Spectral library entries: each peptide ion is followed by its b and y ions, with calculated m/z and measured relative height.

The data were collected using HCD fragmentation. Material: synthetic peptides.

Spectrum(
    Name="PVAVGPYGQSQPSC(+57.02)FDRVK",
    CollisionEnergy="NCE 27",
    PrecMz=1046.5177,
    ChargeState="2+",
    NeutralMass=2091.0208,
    masses=[197.128, 268.166, 367.234, 402.282, 424.255, 834.894, 863.404, 912.939, 948.457, 973.465, 1008.493, 1084.542, 1223.584, 1408.664, 1668.780, 1725.801],
    heights=[0.200, 0.800, 0.400, 0.400, 0.200, 0.400, 1.000, 0.700, 1.000, 0.300, 0.800, 0.300, 0.300, 0.200, 0.300, 0.600],
    annotation=["b2", "b3", "b4", "y3", "b5", "y14 2+", "y15 2+", "y16 2+", "y17 2+", "b18 2+", "y8", "b11", "y10", "y12", "y14", "y15"]
)

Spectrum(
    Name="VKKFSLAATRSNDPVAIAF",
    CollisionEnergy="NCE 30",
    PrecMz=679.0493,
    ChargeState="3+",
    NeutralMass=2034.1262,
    masses=[166.086, 228.171, 237.123, 350.207, 356.266, 503.334, 703.450, 709.891, 758.418, 774.487, 807.952, 843.470, 900.012, 935.531, 1418.775],
    heights=[0.380, 0.040, 0.310, 0.020, 0.010, 0.020, 0.020, 0.320, 0.200, 0.010, 0.310, 1.000, 0.250, 0.080, 0.020],
    annotation=["y1", "b2", "y2", "y3", "b3", "b4", "b6", "b13 2+", "b14 2+", "b7", "b15 2+", "b16 2+", "b17 2+", "b18 2+", "b13"]
)

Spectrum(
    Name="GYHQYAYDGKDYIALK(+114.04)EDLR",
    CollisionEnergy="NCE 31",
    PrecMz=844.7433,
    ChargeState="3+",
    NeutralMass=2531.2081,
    masses=[175.119, 288.203, 358.151, 403.230, 444.251, 479.769, 486.210, 532.273, 649.273, 649.775, 720.310, 731.307, 767.915, 774.410, 787.849, 823.368, 825.428, 883.373, 887.495, 906.960, 942.479, 958.532, 998.400, 1000.979, 1024.010, 1055.422, 1071.616, 1088.039, 1183.517, 1234.679, 1349.706],
    heights=[0.080, 0.630, 0.380, 0.060, 0.040, 0.060, 0.300, 0.140, 0.160, 0.240, 0.160, 0.140, 0.100, 0.360, 0.080, 0.090, 0.060, 0.080, 0.500, 0.050, 0.080, 1.000, 0.130, 0.030, 0.160, 0.060, 0.280, 0.070, 0.030, 0.130, 0.150],
    annotation=["y1", "y2", "b3", "y3", "y6 2+", "y7 2+", "b4", "y4", "b5", "b11 2+", "b6", "b12 2+", "y12 2+", "y5", "b13 2+", "b14 2+", "y13 2+", "b7", "y6", "y14 2+", "y15 2+", "y7", "b8", "b16 2+", "y16 2+", "b9", "y8", "y17 2+", "b10", "y9", "y10"]
)

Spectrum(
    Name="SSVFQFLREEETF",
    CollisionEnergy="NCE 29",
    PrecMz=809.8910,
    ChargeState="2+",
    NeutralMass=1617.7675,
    masses=[166.086, 175.071, 267.134, 274.140, 421.208, 549.267, 696.335, 810.363, 923.447, 965.520, 1070.515, 1198.574, 1223.605, 1345.642, 1352.648, 1453.696],
    heights=[0.580, 0.150, 0.800, 0.580, 0.110, 0.080, 0.100, 0.510, 0.420, 0.210, 1.000, 0.640, 0.620, 0.650, 0.930, 0.080],
    annotation=["y1", "b2", "y2", "b3", "b4", "b5", "b6", "y6", "y7", "b8", "y8", "y9", "b10", "y10", "b11", "b12"]
)

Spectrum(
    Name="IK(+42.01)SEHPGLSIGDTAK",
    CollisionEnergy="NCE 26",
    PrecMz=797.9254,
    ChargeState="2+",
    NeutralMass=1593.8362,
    masses=[147.113, 284.197, 319.198, 371.229, 491.246, 500.271, 637.330, 656.331, 691.362, 741.383, 861.468, 904.489, 958.520, 1095.579, 1104.605, 1224.622, 1276.653, 1311.654, 1448.738],
    heights=[0.110, 0.200, 0.220, 0.070, 0.100, 0.060, 0.640, 0.240, 0.090, 0.380, 0.060, 0.060, 1.000, 0.250, 0.090, 0.070, 0.200, 0.390, 0.070],
    annotation=["y1", "b2", "y3", "b3", "y5", "b4", "b5", "y13 2+", "y7", "y14 2+", "y9", "b8", "y10", "y11", "b10", "y12", "b12", "y13", "b14"]
)

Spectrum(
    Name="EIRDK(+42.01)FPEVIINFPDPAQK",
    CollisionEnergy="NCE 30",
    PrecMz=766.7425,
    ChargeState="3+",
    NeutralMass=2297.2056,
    masses=[147.113, 275.171, 328.174, 346.208, 399.235, 401.708, 416.222, 443.261, 464.748, 515.272, 529.269, 558.288, 578.803, 621.348, 635.346, 655.341, 684.367, 691.888, 734.396, 748.909, 802.409, 822.443, 831.436, 916.452, 1012.528, 1029.536, 1057.531, 1142.620, 1156.600, 1241.689, 1269.684, 1382.768, 1496.811],
    heights=[0.080, 0.050, 0.050, 0.010, 0.010, 0.030, 0.050, 0.970, 0.100, 0.070, 0.360, 0.050, 0.660, 0.070, 0.210, 1.000, 0.070, 0.030, 0.010, 0.040, 0.370, 0.150, 0.560, 0.640, 0.070, 0.380, 0.430, 0.120, 0.600, 0.110, 0.350, 0.040, 0.030],
    annotation=["y1", "y2", "y6 2+", "y3", "b3", "y7 2+", "b6 2+", "y4", "b7 2+", "y9 2+", "b8 2+", "y5", "b9 2+", "y11 2+", "b10 2+", "y6", "b5", "b11 2+", "y13 2+", "b12 2+", "y7", "b13 2+", "b6", "y8", "b17 2+", "y9", "b8", "y10", "b9", "y11", "b10", "b11", "b12"]
)

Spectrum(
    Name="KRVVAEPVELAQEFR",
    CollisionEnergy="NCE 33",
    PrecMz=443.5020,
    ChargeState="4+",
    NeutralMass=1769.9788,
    masses=[175.119, 277.692, 285.203, 290.148, 322.187, 325.666, 342.214, 390.740, 440.274, 451.230, 483.340, 504.795, 554.377, 579.289, 596.856, 650.326, 683.420, 763.410, 780.473, 879.541, 892.452, 1008.584],
    heights=[0.390, 0.020, 0.020, 0.060, 0.670, 0.040, 0.220, 1.000, 0.620, 0.610, 0.070, 0.960, 0.100, 0.920, 0.030, 0.460, 0.400, 0.100, 0.020, 0.080, 0.030, 0.150],
    annotation=["y1", "b5 2+", "b2", "y4 2+", "y2", "y5 2+", "b6 2+", "b7 2+", "b8 2+", "y3", "b4", "b9 2+", "b5", "y4", "b11 2+", "y5", "b6", "y6", "b7", "b8", "y7", "b9"]
)

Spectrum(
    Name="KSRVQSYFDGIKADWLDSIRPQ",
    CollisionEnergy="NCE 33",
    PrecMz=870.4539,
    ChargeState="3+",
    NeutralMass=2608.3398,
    masses=[147.076, 244.129, 372.235, 400.230, 425.233, 498.767, 513.314, 556.280, 584.791, 599.362, 600.346, 641.333, 664.852, 705.380, 715.373, 740.899, 749.904, 798.412, 828.457, 849.458, 891.452, 947.994, 996.526, 1005.508, 1014.537, 1111.553, 1129.564, 1168.575, 1200.601, 1281.659, 1328.696],
    heights=[0.759, 0.481, 0.093, 0.148, 0.093, 0.074, 0.130, 0.167, 0.315, 0.185, 1.000, 0.222, 0.537, 0.148, 0.833, 0.389, 0.167, 0.574, 0.815, 0.241, 0.185, 0.056, 0.167, 0.130, 0.852, 0.703, 0.815, 0.481, 0.815, 0.333, 0.222],
    annotation=["y1", "y2", "b3", "y3", "b7 2+", "b8 2+", "y4", "b9 2+", "b10 2+", "b5", "y5", "b11 2+", "y11 2+", "b12 2+", "y6", "b13 2+", "y13 2+", "b14 2+", "y7", "b7", "b15 2+", "b16 2+", "b8", "b17 2+", "y8", "b9", "y9", "b10", "y10", "b11", "y11"]
)

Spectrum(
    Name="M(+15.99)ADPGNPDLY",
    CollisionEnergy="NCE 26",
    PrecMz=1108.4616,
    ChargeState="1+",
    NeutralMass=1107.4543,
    masses=[219.080, 295.165, 334.107, 431.159, 488.181, 507.245, 602.224, 621.288, 699.277, 775.362, 814.304, 890.389, 927.388],
    heights=[0.090, 0.020, 0.210, 0.030, 0.060, 0.370, 0.780, 0.060, 0.040, 1.000, 0.080, 0.150, 0.340],
    annotation=["b2", "y2", "b3", "b4", "b5", "y4", "b6", "y5", "b7", "y7", "b8", "y8", "b9"]
)

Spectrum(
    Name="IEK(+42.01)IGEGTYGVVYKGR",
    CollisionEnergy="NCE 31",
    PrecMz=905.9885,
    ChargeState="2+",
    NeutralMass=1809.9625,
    masses=[175.119, 232.140, 243.134, 360.235, 413.239, 523.299, 526.324, 622.367, 643.330, 699.872, 778.457, 784.925, 849.446, 941.520, 1042.568, 1099.589, 1228.632, 1285.654, 1398.738, 1568.843],
    heights=[0.020, 0.100, 0.050, 0.070, 0.680, 0.180, 0.020, 0.120, 0.030, 0.070, 0.140, 0.150, 0.030, 0.150, 0.090, 0.380, 0.150, 1.000, 0.400, 0.050],
    annotation=["y1", "y2", "b2", "y3", "b3", "y4", "b4", "y5", "y12 2+", "y13 2+", "y7", "y14 2+", "y15 2+", "y8", "y9", "y10", "y11", "y12", "y13", "y14"]
)

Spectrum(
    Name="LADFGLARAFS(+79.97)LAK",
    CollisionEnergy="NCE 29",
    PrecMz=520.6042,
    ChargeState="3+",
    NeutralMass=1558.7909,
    masses=[147.113, 185.128, 218.150, 300.155, 331.234, 557.294, 630.829, 688.342, 723.861, 1229.571],
    heights=[0.320, 0.710, 0.200, 0.320, 0.080, 0.150, 0.400, 1.000, 0.880, 0.070],
    annotation=["y1", "b2", "y2", "b3", "y3", "y10 2+", "y11 2+", "y12 2+", "y13 2+", "b11"]
)

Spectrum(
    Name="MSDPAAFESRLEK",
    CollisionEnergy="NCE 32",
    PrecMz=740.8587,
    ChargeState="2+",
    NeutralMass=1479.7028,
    masses=[147.113, 219.080, 276.155, 334.107, 389.239, 431.159, 454.745, 490.264, 502.197, 525.783, 545.341, 573.234, 574.309, 631.822, 632.373, 675.338, 720.302, 761.415, 908.484, 979.521, 1050.558, 1092.478, 1147.611, 1262.638, 1334.604, 1349.670],
    heights=[0.090, 0.060, 0.030, 0.150, 0.020, 0.040, 0.010, 0.050, 0.060, 0.050, 0.020, 0.080, 1.000, 0.140, 0.160, 0.060, 0.020, 0.200, 0.380, 0.330, 0.180, 0.010, 0.320, 0.040, 0.030, 0.030],
    annotation=["y1", "b2", "y2", "b3", "y3", "b4", "y7 2+", "y8 2+", "b5", "y9 2+", "y4", "b6", "y10 2+", "y11 2+", "y5", "y12 2+", "b7", "y6", "y7", "y8", "y9", "b10", "y10", "y11", "b12", "y12"]
)

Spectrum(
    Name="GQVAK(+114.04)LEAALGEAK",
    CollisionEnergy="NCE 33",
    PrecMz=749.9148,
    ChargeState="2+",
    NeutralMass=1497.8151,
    masses=[147.113, 186.087, 218.150, 285.156, 347.193, 356.193, 404.214, 517.298, 572.322, 588.335, 598.331, 607.841, 657.375, 659.372, 711.415, 721.404, 788.415, 840.457, 901.499, 911.495, 982.532, 1095.616, 1143.637, 1214.674, 1281.680, 1313.742],
    heights=[0.090, 1.000, 0.200, 0.440, 0.040, 0.100, 0.310, 0.220, 0.120, 0.240, 0.120, 0.120, 0.060, 0.340, 0.050, 0.010, 0.550, 0.020, 0.880, 0.040, 0.030, 0.010, 0.340, 0.460, 0.020, 0.130],
    annotation=["y1", "b2", "y2", "b3", "y3", "b4", "y4", "y5", "y10 2+", "y6", "b5", "y11 2+", "y12 2+", "y7", "b6", "y13 2+", "y8", "b7", "y9", "b8", "b9", "b10", "y10", "y11", "b12", "y12"]
)

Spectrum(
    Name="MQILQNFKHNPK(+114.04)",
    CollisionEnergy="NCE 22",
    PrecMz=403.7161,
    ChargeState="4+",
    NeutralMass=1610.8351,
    masses=[131.081, 179.608, 236.629, 260.106, 261.156, 358.208, 369.206, 373.190, 376.197, 413.891, 418.885, 442.741, 451.586, 472.251, 486.274, 499.762, 563.791, 570.803, 614.333, 620.333, 627.824, 676.875],
    heights=[0.020, 0.070, 0.030, 0.960, 0.080, 0.340, 0.040, 0.200, 0.030, 0.150, 0.160, 0.100, 0.460, 0.040, 0.080, 0.190, 0.480, 0.060, 0.050, 1.000, 0.090, 0.040],
    annotation=["y1 2+", "y2 2+", "y3 2+", "b2", "y1", "y2", "y5 2+", "b3", "y8 3+", "y9 3+", "b10 3+", "y6 2+", "y10 3+", "y3", "b4", "y7 2+", "y8 2+", "b9 2+", "b5", "y9 2+", "b10 2+", "y10 2+"]
)